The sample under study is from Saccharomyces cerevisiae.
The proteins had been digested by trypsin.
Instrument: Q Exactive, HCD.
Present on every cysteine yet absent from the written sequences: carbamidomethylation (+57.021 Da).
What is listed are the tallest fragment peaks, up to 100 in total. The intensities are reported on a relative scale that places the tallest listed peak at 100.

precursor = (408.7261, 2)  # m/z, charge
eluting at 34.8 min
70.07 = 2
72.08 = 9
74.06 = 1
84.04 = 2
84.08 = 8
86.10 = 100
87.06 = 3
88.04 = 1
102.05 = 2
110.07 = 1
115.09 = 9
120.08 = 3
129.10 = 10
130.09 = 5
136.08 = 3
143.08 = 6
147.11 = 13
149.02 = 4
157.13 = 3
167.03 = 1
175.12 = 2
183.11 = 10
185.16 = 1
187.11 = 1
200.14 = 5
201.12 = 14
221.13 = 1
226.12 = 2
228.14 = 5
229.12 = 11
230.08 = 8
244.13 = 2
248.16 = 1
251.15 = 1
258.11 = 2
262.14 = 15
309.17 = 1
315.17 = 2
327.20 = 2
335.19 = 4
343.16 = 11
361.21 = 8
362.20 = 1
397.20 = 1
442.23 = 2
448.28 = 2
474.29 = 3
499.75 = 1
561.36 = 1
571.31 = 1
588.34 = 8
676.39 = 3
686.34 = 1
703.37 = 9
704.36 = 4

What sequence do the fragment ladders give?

Charge 2+ and m/z 408.7261 put the neutral mass of the precursor at 815.438 Da.

y ions, from the C-terminus, starting at water plus a proton (19.018):
y1 147.11: +128.09 = K
y2 262.14: +115.03 = D
y3 361.21: +99.07 = V
y4 474.29: +113.08 = L/I
y5 588.34: +114.05 = N
y6 703.37: +115.03 = D
From the last y ion up to MH+: 113.07 = L/I

From the N-terminus, the b series, with one proton (1.007) as its origin:
b2 229.12: +228.11 = a mass that would fit D + L/I, or E + V, or M + P
b3 343.16: +114.04 = N

Record: peptide LDNLVDK, matched; mass 815.439 Da, calculated. Telling L from I takes more than these masses.

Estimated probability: 99%
Marked peaks: immonium L/I (86.10), y2 (262.14), a2 (201.12), y1 (147.11), b3 (343.16), b2 (229.12), y1-18 (129.10), y6 (703.37), immonium V (72.08), y3 (361.21), y5 (588.34), internal DN (230.08), immonium K-17 (84.08), internal NL (228.14), y1-17 (130.09), internal NL-28 (200.14), immonium N (87.06), y4 (474.29), internal DNLV (442.23), a3 (315.17), y2-18 (244.13), y5-17 (571.31), immonium D (88.04), y6-17 (686.34)